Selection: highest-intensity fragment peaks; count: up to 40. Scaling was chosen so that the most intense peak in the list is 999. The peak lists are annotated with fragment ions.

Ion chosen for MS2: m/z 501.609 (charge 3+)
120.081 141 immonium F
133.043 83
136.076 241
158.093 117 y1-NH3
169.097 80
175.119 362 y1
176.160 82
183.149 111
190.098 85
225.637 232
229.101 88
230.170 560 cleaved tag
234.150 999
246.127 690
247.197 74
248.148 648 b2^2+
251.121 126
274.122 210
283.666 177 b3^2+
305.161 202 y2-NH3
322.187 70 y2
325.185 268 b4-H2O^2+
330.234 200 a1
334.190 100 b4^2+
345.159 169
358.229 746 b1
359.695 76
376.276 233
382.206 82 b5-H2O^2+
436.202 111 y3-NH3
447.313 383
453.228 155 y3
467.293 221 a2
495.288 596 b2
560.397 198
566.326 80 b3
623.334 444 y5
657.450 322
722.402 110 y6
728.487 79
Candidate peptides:
* [TMT6plex]-QHATNVGIMFR: near certain
PTMs: a TMT 6/10/11-plex tag on the N-terminus | Formula: C63[13C]4H108N19[15N]O17S | Calculated mass: 1501.8027 Da | Explained intensity: 54% | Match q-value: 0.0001 | From protein: Fumarylacetoacetase (Fah, P35505) | Organism: Mus musculus | Measured neutral mass: 1501.805 Da | Order taken from the database: G7-I8

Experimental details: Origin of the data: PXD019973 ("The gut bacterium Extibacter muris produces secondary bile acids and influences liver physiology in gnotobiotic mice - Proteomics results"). Material from Mus musculus was analysed. Experimental condition: material: liver. Digest: trypsin. What were the spectra measured on? Q Exactive HF.